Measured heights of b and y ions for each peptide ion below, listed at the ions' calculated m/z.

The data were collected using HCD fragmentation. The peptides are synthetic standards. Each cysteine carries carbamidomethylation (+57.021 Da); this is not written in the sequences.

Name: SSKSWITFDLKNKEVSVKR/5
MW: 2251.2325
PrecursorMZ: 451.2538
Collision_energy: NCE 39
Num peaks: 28
175.071 4 b2
175.119 100 y1
245.161 5 y4++
288.642 4 b5++
294.695 5 y5++
303.166 7 b3
303.214 36 y2
363.224 1 y9+++
390.198 9 b4
400.919 4 y10+++
402.282 9 y3
423.264 2 y7++
439.261 3 y11+++
480.285 9 y8++
488.284 3 y12+++
489.314 46 y4
544.333 15 y9++
576.278 13 b5
588.383 35 y5
600.875 10 y10++
647.346 2 b11++
658.388 16 y11++
717.425 25 y6
731.922 6 y12++
782.446 3 y13++
845.520 14 y7
959.563 21 y8
1087.658 4 y9

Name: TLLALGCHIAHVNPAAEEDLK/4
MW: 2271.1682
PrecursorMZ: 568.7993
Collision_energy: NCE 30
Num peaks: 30
147.113 20 y1
215.139 67 b2
260.197 49 y2
328.223 9 b3
375.224 3 y3
436.722 28 y8++
493.743 5 y9++
504.266 4 y4
569.366 20 b6
587.618 5 y16+++
594.321 24 b11++
611.807 9 y11++
625.312 51 y17+++
633.309 5 y5
647.325 5 y12++
648.991 51 y18+++
686.686 100 y19+++
700.877 9 b13++
703.867 4 y13++
704.346 35 y6
724.381 10 y20+++
772.397 13 y14++
775.383 10 y7
852.412 11 y15++
872.436 73 y8
880.923 49 y16++
937.465 31 y17++
972.983 11 y18++
986.479 30 y9
1085.547 10 y10

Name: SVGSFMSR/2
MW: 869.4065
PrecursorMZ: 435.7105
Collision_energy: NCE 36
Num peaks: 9
175.119 32 y1
187.108 17 b2
244.129 2 b3
262.151 4 y2
393.191 9 y3
540.260 10 y4
627.292 9 y5
684.313 100 y6
783.382 2 y7

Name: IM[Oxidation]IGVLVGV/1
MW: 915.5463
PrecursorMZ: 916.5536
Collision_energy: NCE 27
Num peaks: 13
261.127 27 b2
274.176 3 y3
374.211 16 b3
387.260 5 y4
431.232 21 b4
486.329 2 y5
530.301 100 b5
543.350 4 y6
643.385 89 b6
656.434 15 y7
742.453 87 b7
799.475 15 b8
803.470 2 y8

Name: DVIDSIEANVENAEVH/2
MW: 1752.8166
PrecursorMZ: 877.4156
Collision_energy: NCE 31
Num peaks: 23
156.077 43 y1
215.103 100 b2
255.145 25 y2
328.187 36 b3
384.188 21 y3
443.214 24 b4
455.225 20 y4
530.246 37 b5
569.268 31 y5
643.330 6 b6
698.310 45 y6
770.368 2 y14++
772.372 8 b7
797.379 25 y7
843.409 4 b8
911.422 42 y8
957.452 4 b9
982.459 64 y9
1056.521 7 b10
1111.501 77 y10
1224.585 21 y11
1311.618 23 y12
1426.645 28 y13

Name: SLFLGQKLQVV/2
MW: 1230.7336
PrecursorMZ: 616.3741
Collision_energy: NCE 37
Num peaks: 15
118.086 14 y1
201.123 100 b2
217.155 22 y2
345.213 2 y3
348.192 46 b3
461.276 5 b4
518.297 2 b5
586.392 13 y5
646.356 4 b6
771.472 21 y7
774.451 4 b7
884.556 8 y8
887.535 18 b8
1015.594 9 b9
1031.625 3 y9

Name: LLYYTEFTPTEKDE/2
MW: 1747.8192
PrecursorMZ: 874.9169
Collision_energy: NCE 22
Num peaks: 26
148.060 3 y1
227.175 60 b2
263.087 9 y2
390.239 46 b3
391.182 23 y3
520.225 8 y4
553.302 12 b4
598.770 2 y10++
621.273 4 y5
654.350 10 b5
680.301 5 y11++
718.325 100 y6
761.833 51 y12++
783.392 13 b6
801.390 17 b13++
818.375 7 y13++
819.373 47 y7
930.461 13 b7
966.441 35 y8
1031.508 21 b8
1095.484 28 y9
1196.532 47 y10
1229.609 2 b10
1358.651 4 b11
1359.595 33 y11
1522.658 30 y12

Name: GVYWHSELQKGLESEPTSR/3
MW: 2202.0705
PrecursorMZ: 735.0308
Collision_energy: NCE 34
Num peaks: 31
157.097 7 b2
175.119 20 y1
230.629 3 y4++
262.151 3 y2
320.160 20 b3
322.153 10 b5++
460.251 70 y4
506.240 5 b4
552.288 14 y10++
589.294 13 y5
616.318 6 y11++
643.299 16 b5
672.859 5 y12++
676.326 54 y6
730.331 8 b6
764.383 4 b13++
780.897 17 y14++
805.369 50 y7
849.426 27 y15++
859.373 12 b7
918.453 27 y8
942.466 9 y16++
972.457 12 b8
975.474 100 y9
1023.998 3 y17++
1100.516 11 b9
1103.569 24 y10
1231.628 9 y11
1344.712 6 y12
1473.754 3 y13
1560.786 6 y14

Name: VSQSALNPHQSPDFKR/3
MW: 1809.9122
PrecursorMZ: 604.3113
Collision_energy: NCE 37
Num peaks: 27
175.119 44 y1
187.108 22 b2
303.214 6 y2
315.166 2 b3
331.685 1 y5++
439.230 2 y7++
450.282 61 y3
473.235 3 b5
507.759 63 y8++
556.286 76 y9++
575.286 3 b11++
586.320 1 b6
613.307 9 y10++
662.362 39 y5
669.849 13 y11++
705.368 13 y12++
748.884 28 y13++
749.394 100 y6
812.913 2 y14++
856.429 13 y15++
877.453 73 y7
1014.512 22 y8
1111.564 88 y9
1225.607 17 y10
1338.691 5 y11
1409.728 2 y12
1496.760 2 y13

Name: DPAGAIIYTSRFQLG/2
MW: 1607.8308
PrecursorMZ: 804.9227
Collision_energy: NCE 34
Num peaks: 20
189.123 3 y2
213.087 24 b2
284.124 23 b3
317.182 1 y3
341.146 42 b4
412.183 100 b5
525.267 42 b6
573.301 1 b11++
620.352 6 y5
638.351 12 b7
707.383 12 y6
801.414 2 b8
808.431 28 y7
971.495 69 y8
1084.579 78 y9
1145.595 3 b11
1197.663 41 y10
1268.700 12 y11
1325.721 21 y12
1396.758 6 y13

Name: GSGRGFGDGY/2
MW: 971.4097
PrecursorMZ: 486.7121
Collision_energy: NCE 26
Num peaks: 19
145.061 12 b2
182.081 72 y1
239.103 63 y2
354.130 6 y3
358.183 9 b4
367.664 7 b8++
396.175 10 b9++
411.151 5 y4
414.685 1 y8++
415.205 5 b5
458.201 7 y9++
558.219 1 y5
562.273 38 b6
615.241 2 y6
619.295 26 b7
734.322 90 b8
771.342 2 y7
791.343 100 b9
828.363 22 y8

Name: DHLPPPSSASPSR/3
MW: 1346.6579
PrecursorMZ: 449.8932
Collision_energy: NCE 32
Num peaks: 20
175.119 31 y1
180.106 13 y3++
223.622 8 y4++
232.119 6 b4++
253.093 55 b2
262.151 5 y2
280.645 17 b5++
329.171 9 b6++
359.204 69 y3
366.177 71 b3
372.687 5 b7++
446.236 69 y4
463.230 100 b4
517.273 49 y5
560.283 60 b5
604.305 54 y6
657.336 14 b6
691.337 50 y7
744.367 9 b7
788.390 18 y8

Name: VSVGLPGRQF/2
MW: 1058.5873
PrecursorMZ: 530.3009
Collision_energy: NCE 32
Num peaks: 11
166.086 4 y1
187.108 12 b2
302.664 9 y5++
343.198 6 b4
456.282 1 b5
507.267 3 y4
604.320 100 y5
717.404 7 y6
774.426 39 y7
873.494 14 y8
960.526 10 y9